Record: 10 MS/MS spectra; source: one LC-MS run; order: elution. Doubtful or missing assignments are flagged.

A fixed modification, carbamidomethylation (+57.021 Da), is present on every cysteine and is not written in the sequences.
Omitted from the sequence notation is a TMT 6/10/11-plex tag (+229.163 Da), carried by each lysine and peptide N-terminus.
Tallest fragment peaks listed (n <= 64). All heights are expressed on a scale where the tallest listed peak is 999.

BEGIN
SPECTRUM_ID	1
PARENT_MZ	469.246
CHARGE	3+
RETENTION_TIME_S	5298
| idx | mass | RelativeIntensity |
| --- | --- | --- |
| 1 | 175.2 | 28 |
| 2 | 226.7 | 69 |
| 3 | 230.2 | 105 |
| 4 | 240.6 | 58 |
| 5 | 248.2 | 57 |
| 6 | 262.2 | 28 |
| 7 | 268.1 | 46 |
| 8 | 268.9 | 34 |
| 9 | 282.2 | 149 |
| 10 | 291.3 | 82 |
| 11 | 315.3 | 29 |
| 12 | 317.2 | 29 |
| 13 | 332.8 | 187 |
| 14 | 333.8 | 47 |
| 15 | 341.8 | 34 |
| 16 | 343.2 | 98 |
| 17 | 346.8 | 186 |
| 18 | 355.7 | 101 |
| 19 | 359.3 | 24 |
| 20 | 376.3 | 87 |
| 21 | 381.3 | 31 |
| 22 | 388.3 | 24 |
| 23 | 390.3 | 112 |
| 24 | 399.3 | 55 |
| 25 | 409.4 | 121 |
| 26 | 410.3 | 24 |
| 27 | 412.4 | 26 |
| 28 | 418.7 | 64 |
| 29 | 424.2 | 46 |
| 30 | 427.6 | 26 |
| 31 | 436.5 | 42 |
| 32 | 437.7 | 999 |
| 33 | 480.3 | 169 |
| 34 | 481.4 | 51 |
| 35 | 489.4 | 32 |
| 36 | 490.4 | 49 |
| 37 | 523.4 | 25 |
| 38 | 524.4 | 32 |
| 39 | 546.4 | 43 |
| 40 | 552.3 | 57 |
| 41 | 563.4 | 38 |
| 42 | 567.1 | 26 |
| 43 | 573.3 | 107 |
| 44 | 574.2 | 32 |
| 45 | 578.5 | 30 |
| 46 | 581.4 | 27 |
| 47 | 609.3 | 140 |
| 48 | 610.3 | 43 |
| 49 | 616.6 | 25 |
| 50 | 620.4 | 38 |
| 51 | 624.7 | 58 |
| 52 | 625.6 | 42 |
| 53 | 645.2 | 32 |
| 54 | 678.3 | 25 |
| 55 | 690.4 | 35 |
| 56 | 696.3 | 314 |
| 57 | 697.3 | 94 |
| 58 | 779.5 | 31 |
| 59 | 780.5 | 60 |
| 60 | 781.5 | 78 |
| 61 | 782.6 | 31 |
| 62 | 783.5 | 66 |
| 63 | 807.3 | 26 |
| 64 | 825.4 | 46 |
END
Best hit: LHTESGE[Methyl]FSR, 90%
Ion assignments:
y1: 175.2
y2: 262.2
y3: 409.4
y4: 552.3
y5: 609.3
y6: 696.3
y7: 825.4
b1: 343.2
b2: 480.3
b3: 581.4
b3(2+): 291.3
b4(2+): 355.7
b8(2+): 573.3
b3-H2O(2+): 282.2
b5-H2O: 779.5
b5-H2O(2+): 390.3
a1: 315.3
y3 isotope: 410.3
b2 isotope: 481.4
y5 isotope: 610.3
y6 isotope: 697.3

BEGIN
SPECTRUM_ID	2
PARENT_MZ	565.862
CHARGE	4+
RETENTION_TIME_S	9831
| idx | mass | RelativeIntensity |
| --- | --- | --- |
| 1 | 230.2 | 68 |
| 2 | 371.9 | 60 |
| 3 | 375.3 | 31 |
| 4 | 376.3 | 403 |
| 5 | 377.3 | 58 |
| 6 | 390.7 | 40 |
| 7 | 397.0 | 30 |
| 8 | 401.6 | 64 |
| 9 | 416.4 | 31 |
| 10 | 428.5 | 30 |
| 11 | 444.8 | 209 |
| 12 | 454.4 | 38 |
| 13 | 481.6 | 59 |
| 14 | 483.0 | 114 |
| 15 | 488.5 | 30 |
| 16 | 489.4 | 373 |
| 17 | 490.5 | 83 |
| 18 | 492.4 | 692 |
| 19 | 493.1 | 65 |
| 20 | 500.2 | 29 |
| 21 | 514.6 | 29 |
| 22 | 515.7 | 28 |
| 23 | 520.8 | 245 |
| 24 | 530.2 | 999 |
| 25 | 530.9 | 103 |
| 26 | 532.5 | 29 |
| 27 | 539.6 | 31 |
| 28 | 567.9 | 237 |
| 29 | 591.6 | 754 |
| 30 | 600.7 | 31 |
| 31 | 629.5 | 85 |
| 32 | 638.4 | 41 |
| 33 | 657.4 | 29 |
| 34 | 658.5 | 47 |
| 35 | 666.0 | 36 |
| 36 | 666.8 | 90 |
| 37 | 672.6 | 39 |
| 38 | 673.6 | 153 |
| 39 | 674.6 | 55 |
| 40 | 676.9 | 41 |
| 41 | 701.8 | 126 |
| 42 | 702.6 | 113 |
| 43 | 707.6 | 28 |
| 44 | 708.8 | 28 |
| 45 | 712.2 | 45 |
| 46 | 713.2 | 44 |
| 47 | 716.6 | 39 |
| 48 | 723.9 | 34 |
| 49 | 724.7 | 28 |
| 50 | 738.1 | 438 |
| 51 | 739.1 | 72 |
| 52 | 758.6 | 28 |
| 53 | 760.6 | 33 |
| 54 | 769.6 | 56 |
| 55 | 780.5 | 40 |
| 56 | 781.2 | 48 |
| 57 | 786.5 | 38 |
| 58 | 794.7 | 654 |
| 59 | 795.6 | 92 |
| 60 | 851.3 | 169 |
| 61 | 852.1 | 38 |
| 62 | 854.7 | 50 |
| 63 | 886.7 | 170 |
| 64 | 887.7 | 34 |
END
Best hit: KKEEEE[Methyl]LIALK, 40%; else KKEEE[Methyl]ELIALK, 15%; else KKE[Methyl]EEELIALK, 15%; else KKEE[Methyl]EELIALK, 15%
Ion assignments, taking the likeliest candidate:
y1: 376.3
y2: 489.4
y4: 673.6
y5: 786.5
y7(2+): 530.2
b5(2+): 666.8
b5(3+): 444.8
b6(2+): 738.1
b6(3+): 492.4
b7(2+): 794.7
b8(2+): 851.3
b8(3+): 567.9
b9(2+): 886.7
b9(3+): 591.6
b10(3+): 629.5
y7-H2O(2+): 520.8
y1 isotope: 377.3
y2 isotope: 490.5
y4 isotope: 674.6

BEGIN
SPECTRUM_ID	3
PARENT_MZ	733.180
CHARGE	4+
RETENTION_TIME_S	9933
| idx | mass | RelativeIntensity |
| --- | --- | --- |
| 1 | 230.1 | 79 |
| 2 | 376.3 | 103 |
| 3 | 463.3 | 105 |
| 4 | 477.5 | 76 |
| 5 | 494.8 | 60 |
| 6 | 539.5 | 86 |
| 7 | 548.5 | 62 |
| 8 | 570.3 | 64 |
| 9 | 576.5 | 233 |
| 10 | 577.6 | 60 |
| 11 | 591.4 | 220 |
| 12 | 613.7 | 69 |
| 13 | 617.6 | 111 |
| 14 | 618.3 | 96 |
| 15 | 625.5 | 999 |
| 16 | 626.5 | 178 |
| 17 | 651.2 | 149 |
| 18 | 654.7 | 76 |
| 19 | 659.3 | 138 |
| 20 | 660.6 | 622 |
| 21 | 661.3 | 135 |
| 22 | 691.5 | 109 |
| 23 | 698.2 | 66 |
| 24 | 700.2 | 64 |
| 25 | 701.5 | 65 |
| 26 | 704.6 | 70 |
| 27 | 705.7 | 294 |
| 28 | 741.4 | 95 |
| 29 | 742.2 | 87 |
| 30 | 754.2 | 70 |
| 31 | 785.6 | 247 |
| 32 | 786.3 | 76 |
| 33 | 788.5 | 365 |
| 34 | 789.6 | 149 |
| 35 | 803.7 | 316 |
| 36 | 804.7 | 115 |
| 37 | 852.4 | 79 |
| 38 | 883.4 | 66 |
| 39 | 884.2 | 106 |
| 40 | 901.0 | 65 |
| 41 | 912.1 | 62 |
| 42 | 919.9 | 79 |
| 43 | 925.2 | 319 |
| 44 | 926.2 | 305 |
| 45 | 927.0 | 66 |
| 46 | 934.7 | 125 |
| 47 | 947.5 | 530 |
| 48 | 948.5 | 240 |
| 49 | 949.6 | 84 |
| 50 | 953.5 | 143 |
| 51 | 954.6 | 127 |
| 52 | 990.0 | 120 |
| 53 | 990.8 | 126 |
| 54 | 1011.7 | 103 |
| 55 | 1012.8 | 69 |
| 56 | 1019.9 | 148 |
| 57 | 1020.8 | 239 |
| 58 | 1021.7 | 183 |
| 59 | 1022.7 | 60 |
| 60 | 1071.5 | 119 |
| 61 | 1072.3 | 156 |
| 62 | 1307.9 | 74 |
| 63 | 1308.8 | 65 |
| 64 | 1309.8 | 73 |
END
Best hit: FKLNYKPQE[Methyl]EYPDLSK, 65%; else FKLNYKPQEE[Methyl]YPDLSK, 20%; else anything else, 15%
Ion assignments, taking the likeliest candidate:
y1: 376.3
y2: 463.3
y3: 576.5
y4: 691.5
y5: 788.5
b9(2+): 925.2
b9(3+): 617.6
b10(2+): 990.0
b10(3+): 660.6
b11(2+): 1071.5
b13(3+): 785.6
b6(2+) or b12-H2O(3+): 741.4
y3 isotope: 577.6
y5 isotope: 789.6

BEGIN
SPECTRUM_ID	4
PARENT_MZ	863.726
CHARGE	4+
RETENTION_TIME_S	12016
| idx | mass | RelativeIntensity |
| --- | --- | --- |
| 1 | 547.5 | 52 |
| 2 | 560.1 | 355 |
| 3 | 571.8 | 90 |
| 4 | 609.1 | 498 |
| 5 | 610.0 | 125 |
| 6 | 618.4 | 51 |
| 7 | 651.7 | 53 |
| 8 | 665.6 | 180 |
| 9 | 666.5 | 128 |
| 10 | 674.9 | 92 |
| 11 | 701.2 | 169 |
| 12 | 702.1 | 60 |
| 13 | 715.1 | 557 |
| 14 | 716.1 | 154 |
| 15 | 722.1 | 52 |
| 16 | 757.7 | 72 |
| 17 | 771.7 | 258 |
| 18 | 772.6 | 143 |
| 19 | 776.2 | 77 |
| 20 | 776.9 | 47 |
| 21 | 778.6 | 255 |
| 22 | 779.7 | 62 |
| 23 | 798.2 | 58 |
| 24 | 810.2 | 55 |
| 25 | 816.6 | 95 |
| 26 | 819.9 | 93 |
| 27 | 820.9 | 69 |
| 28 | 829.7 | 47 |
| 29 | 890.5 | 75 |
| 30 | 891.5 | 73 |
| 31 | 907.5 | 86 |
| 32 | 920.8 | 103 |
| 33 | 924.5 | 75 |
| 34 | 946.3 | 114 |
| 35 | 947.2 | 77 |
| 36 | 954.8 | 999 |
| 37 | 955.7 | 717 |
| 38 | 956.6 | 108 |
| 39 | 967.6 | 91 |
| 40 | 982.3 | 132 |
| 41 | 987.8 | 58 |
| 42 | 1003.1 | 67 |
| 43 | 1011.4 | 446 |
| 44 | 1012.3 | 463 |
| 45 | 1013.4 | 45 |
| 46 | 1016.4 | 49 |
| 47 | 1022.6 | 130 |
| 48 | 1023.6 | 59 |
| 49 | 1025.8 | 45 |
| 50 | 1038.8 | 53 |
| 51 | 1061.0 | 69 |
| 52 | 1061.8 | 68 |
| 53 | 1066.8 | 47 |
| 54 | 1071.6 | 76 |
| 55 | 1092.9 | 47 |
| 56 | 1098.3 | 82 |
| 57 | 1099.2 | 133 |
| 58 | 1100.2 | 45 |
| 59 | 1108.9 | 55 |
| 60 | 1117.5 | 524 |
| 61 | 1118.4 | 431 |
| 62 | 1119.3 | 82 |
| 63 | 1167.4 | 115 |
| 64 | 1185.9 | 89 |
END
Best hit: no peptide assigned

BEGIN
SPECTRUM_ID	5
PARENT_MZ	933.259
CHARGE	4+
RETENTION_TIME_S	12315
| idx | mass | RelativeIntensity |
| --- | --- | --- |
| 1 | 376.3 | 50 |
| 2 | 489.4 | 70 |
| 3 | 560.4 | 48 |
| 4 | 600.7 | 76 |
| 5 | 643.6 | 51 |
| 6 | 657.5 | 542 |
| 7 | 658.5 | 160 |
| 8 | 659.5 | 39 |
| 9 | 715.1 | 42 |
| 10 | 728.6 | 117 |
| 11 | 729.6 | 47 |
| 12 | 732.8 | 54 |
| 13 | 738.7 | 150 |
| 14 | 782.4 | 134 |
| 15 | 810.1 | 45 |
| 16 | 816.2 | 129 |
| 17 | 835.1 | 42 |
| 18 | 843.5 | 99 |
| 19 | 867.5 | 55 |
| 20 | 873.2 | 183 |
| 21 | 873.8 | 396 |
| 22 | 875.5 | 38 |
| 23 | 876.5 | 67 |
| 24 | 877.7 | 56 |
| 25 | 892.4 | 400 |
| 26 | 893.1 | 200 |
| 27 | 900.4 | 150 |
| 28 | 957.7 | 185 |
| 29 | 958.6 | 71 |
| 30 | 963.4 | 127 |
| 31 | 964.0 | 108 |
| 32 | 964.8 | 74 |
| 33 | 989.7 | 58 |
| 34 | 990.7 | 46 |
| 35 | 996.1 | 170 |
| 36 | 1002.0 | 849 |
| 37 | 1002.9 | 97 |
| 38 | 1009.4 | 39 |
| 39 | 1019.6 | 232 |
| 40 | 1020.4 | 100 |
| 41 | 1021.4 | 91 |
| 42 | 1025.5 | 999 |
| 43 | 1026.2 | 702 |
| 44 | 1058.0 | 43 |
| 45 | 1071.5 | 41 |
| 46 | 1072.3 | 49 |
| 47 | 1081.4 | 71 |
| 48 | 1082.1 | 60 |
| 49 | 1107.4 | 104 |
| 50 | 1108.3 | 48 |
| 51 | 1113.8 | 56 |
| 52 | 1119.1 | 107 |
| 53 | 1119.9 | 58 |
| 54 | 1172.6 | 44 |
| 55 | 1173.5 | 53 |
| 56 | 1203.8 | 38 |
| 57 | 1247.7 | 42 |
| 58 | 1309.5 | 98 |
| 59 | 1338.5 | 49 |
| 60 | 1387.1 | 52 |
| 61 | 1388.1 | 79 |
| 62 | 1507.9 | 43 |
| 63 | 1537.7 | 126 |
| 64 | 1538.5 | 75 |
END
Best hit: unidentified

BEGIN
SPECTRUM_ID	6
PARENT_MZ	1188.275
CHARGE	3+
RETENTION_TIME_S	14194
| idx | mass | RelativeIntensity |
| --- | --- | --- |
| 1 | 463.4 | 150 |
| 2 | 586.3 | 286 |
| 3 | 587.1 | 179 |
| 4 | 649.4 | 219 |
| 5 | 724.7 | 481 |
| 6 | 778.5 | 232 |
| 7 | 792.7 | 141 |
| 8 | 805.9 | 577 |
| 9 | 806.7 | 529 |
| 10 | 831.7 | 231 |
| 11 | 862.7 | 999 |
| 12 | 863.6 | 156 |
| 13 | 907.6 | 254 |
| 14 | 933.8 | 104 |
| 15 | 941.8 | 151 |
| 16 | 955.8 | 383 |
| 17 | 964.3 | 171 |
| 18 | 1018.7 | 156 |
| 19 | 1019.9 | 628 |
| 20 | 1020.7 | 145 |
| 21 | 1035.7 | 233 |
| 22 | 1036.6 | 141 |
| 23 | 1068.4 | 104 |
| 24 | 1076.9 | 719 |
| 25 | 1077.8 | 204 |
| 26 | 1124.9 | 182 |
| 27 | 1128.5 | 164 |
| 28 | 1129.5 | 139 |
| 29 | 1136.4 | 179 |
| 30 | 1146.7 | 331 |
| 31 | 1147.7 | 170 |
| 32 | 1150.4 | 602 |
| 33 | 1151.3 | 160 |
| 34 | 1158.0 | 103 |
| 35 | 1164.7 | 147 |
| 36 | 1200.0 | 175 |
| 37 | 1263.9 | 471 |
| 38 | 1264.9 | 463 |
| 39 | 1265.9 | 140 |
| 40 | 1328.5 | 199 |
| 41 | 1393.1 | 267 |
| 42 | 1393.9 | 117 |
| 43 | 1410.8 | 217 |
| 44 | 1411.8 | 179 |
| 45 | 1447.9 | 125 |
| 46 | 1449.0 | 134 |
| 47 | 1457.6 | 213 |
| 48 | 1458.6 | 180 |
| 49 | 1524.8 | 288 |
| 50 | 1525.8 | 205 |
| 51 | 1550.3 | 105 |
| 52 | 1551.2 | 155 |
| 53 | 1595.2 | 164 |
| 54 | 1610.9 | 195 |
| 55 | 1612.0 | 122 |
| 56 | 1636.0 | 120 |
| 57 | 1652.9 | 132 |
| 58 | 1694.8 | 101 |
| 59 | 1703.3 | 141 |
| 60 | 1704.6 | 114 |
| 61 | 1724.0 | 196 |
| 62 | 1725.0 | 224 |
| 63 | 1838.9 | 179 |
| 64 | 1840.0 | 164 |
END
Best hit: IMKPQ[Deamidated]DFEYIWQNFVEQEEGESK, 35%; else IMKPQDFEYIWQ[Deamidated]NFVEQEEGESK, 25%; else IMKPQDFEYIWQN[Deamidated]FVEQEEGESK, 15%; else IMKPQDFEYIWQNFVEQEEGESK with an M+1 precursor, 10%; else anything else, 15%
Ion assignments, taking the likeliest candidate:
y2: 463.4
y4: 649.4
y5: 778.5
y6: 907.6
y7: 1035.7
y8: 1164.7
y9: 1263.9
y10: 1410.8
y11: 1524.8
y12: 1652.9
y13: 1838.9
y22(2+): 1610.9
b3: 831.7
b9(2+): 806.7
b11(2+): 955.8
b12(2+): 1019.9
b13(2+): 1076.9
b14(2+): 1150.4
b21(2+): 1551.2
y7-NH3: 1018.7
y8-H2O: 1146.7
b8 or b19-H2O(2+): 1449.0
y7 isotope: 1036.6
y8-H2O isotope: 1147.7
y10 isotope: 1411.8
y11 isotope: 1525.8
y13 isotope: 1840.0

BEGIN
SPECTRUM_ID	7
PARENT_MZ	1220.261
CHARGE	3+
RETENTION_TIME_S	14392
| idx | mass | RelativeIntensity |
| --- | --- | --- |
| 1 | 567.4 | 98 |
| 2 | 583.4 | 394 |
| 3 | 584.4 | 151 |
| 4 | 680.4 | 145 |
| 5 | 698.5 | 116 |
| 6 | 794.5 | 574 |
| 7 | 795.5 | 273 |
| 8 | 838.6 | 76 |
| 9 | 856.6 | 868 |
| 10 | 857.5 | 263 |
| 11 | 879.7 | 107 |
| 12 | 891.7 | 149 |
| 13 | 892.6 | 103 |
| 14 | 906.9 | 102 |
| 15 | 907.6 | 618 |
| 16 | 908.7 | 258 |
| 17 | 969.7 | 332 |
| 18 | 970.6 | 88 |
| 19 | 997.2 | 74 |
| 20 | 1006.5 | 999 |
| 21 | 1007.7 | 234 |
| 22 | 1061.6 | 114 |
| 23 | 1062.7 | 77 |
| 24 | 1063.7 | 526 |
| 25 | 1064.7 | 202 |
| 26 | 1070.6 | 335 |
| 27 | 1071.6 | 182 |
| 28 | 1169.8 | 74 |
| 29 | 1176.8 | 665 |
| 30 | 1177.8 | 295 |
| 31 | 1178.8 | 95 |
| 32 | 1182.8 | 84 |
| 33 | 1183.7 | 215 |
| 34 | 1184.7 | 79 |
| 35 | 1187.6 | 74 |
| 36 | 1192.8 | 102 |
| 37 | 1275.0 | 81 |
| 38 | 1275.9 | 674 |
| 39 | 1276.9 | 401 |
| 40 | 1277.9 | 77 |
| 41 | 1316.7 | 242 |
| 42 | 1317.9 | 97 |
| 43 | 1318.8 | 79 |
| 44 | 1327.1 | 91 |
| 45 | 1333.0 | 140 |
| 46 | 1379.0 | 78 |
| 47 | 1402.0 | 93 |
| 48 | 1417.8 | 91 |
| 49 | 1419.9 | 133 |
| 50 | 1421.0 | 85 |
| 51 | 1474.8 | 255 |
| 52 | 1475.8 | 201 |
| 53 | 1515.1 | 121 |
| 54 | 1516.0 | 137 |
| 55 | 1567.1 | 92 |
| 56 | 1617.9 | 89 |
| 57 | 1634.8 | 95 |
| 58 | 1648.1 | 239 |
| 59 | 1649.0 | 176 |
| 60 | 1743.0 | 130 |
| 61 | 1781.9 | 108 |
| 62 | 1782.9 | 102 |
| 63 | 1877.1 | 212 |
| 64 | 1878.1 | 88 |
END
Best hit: SSYLNIVGLVGSIDN[Deamidated]DFCGTDMTIGTDSALHR, 65%; else SSYLNIVGLVGSIDNDFCGTDMTIGTDSALHR with an M+1 precursor, 20%; else anything else, 15%
Ion assignments, taking the likeliest candidate:
y5: 583.4
y6: 698.5
y8: 856.6
y9: 969.7
y10: 1070.6
y12: 1316.7
y13: 1417.8
y14: 1474.8
y15: 1634.8
y16: 1781.9
y16(2+): 891.7
y18(2+): 1006.5
y22(2+): 1192.8
y25(2+): 1327.1
b3: 567.4
b5: 794.5
b6: 907.6
b8: 1063.7
b9: 1176.8
b10: 1275.9
b11: 1333.0
b12: 1419.9
b14: 1648.1
b31(2+): 1743.0
y8-H2O: 838.6
b13-H2O: 1515.1
b13-NH3: 1516.0
b4 or y6-H2O: 680.4
y11-H2O or y22-H2O(2+): 1183.7
b29(2+) or y15-NH3: 1617.9
y5 isotope: 584.4
b5 isotope: 795.5
y8 isotope: 857.5
b6 isotope: 908.7
y9 isotope: 970.6
b8 isotope: 1064.7
y10 isotope: 1071.6
b9 isotope: 1177.8
b10 isotope: 1276.9
y12 isotope: 1317.9
b12 isotope: 1421.0
y14 isotope: 1475.8
b14 isotope: 1649.0
y16 isotope: 1782.9

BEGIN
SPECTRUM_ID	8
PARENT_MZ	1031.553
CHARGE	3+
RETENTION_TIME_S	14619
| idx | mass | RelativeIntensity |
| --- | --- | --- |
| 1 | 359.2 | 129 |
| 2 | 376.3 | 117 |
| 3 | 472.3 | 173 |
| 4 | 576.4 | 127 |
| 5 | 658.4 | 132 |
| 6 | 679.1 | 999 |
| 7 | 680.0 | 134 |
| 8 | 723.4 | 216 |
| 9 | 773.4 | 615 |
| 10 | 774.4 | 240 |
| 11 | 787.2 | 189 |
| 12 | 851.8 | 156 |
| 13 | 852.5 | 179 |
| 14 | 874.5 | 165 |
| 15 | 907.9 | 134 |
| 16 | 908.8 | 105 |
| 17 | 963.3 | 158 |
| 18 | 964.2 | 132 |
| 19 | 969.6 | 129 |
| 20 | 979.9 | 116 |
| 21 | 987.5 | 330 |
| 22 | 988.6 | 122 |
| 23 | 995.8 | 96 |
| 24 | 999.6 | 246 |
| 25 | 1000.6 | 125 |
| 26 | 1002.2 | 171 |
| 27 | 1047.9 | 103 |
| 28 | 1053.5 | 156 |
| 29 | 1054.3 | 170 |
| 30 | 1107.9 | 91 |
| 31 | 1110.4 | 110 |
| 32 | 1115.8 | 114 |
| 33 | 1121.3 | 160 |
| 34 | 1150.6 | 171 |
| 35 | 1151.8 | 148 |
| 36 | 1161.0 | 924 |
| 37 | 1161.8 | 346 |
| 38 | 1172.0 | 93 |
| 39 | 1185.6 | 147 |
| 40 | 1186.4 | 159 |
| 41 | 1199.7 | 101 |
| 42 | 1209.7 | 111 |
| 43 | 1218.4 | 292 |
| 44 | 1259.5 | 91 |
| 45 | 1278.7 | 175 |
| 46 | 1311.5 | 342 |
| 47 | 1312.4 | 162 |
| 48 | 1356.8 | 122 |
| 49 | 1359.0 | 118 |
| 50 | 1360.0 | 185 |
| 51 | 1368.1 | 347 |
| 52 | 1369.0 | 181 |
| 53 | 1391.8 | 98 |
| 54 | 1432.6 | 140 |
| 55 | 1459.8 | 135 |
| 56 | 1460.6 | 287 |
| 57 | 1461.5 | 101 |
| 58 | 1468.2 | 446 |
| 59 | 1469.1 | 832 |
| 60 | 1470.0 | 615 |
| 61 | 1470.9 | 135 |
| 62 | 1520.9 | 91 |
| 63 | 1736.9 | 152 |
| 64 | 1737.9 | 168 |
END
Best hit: ELWDTLYQLETDKFEFGE[Methyl]K, 90%
Ion assignments:
y1: 376.3
y3: 576.4
y4: 723.4
y5: 852.5
y6: 999.6
y7: 1356.8
y7(2+): 679.1
y9(2+): 787.2
y10(2+): 851.8
y11(2+): 907.9
y13(2+): 1053.5
y14(2+): 1110.4
y15(2+): 1161.0
y16(2+): 1218.4
y17(2+): 1311.5
y18(2+): 1368.1
b1: 359.2
b2: 472.3
b3: 658.4
b4: 773.4
b5: 874.5
b6: 987.5
b7: 1150.6
b8: 1278.7
b9: 1391.8
b10: 1520.9
b12: 1736.9
b13(2+): 1047.9
b14(2+): 1121.3
b15(2+): 1185.6
b16(2+): 1259.5
b6-H2O: 969.6
b4 isotope: 774.4
b6 isotope: 988.6
y6 isotope: 1000.6
b7 isotope: 1151.8
b12 isotope: 1737.9

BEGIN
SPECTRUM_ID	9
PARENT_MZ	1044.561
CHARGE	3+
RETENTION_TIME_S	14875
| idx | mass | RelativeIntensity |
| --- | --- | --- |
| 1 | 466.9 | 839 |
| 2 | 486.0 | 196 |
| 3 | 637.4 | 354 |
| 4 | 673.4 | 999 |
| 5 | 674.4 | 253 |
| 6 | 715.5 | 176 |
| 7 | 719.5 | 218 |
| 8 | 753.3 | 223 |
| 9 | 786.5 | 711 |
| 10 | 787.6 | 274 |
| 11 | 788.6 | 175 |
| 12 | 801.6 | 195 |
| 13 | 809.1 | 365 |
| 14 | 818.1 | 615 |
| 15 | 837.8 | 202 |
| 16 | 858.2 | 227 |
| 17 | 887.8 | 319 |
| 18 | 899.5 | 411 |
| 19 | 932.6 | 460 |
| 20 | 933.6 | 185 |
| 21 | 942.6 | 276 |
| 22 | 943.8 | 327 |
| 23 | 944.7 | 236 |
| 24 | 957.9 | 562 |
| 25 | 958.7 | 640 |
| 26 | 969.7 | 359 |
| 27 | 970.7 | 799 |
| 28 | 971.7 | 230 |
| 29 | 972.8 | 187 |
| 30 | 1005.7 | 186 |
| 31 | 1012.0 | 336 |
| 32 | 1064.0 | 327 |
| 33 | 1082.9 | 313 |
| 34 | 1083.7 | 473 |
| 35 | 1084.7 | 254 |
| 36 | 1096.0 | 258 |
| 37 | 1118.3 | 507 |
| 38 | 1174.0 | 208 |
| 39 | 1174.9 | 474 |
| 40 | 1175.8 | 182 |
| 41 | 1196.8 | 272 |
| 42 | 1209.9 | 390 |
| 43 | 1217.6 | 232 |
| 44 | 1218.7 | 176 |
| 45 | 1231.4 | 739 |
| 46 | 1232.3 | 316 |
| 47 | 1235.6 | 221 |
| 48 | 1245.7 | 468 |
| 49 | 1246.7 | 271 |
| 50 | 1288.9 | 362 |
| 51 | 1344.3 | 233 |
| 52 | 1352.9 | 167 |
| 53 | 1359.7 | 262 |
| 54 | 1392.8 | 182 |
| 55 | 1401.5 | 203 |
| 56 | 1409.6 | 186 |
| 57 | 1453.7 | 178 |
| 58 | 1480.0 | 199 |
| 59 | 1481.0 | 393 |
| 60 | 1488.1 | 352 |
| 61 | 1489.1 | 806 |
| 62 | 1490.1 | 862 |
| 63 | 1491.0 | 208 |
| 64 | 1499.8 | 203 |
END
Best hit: TAIQ[Deamidated]AAGYPDKVVIGMDVAASEFYR, 25%; else TAIQAAGYPDKVVIGMDVAASEFYR with an M+1 precursor, 10%; else anything else, 65%
Ion assignments, taking the likeliest candidate:
y8: 942.6
y11: 1245.7
y15(2+): 957.9
y17(2+): 1064.0
y19(2+): 1174.0
y24(2+): 1401.5
b5: 715.5
b6: 786.5
b12(2+): 837.8
b13(2+): 887.8
b17(2+): 1096.0
b6 isotope: 787.6
y11 isotope: 1246.7

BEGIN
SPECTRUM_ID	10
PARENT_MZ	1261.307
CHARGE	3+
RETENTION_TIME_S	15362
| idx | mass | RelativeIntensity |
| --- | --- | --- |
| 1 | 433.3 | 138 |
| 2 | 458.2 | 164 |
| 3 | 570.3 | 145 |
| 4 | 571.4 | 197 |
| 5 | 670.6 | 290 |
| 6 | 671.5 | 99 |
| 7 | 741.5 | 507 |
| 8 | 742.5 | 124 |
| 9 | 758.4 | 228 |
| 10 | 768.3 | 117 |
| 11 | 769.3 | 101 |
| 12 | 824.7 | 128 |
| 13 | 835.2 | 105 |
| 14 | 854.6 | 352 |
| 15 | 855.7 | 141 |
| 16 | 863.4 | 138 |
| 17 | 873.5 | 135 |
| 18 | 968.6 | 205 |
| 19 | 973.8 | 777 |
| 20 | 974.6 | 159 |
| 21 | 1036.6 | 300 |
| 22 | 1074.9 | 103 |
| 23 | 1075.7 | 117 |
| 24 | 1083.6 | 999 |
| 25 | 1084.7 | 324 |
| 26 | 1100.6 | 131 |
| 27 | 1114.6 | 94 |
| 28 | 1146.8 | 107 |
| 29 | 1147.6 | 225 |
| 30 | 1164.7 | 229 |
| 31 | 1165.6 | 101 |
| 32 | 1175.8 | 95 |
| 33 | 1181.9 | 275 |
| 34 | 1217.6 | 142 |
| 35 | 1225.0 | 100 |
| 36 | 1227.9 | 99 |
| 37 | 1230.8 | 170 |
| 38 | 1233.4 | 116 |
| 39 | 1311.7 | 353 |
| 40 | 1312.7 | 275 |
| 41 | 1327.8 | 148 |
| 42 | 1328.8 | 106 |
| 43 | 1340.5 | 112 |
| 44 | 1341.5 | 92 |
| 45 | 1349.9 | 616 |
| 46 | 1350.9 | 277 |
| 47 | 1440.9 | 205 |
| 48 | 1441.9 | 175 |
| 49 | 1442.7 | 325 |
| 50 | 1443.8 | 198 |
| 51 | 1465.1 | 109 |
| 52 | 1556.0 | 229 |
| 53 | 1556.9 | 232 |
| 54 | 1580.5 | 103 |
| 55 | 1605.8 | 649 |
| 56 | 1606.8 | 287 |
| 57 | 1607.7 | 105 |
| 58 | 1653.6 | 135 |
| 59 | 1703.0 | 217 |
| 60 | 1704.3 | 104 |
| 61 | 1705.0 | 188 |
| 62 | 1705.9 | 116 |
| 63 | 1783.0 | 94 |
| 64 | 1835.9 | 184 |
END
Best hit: VEIVAINDPFIDLNYMVYMFQYDSTHGK with an M+1 precursor, 65%; else VEIVAINDPFIDLN[Deamidated]YMVYMFQYDSTHGK, 10%; else VEIVAINDPFIDLNYMVYMFQ[Deamidated]YDSTHGK, 5%; else anything else, 20%
Ion assignments, taking the likeliest candidate:
y2: 433.3
y3: 570.3
y5: 758.4
y6: 873.5
y7: 1036.6
y8: 1164.7
y9: 1311.7
y10: 1442.7
y11: 1605.8
y12: 1705.0
y13: 1835.9
y18(2+): 1227.9
y20(2+): 1349.9
b2: 458.2
b3: 571.4
b4: 670.6
b5: 741.5
b6: 854.6
b7: 968.6
b8: 1083.6
b10: 1327.8
b11: 1440.9
b14: 1783.0
b15(2+): 973.8
y8-NH3: 1147.6
b24(2+) or b12: 1556.0
b5 isotope: 742.5
b6 isotope: 855.7
b8 isotope: 1084.7
y8 isotope: 1165.6
y9 isotope: 1312.7
b10 isotope: 1328.8
b11 isotope: 1441.9
y10 isotope: 1443.8
y11 isotope: 1606.8
y12 isotope: 1705.9

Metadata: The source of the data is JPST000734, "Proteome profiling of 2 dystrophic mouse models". The sample was prepared from Mus musculus. Peptides were produced with trypsin as the protease. Fragment spectra were generated by CID and measured on Q Exactive. Fragment tolerance: 0.5 m/z.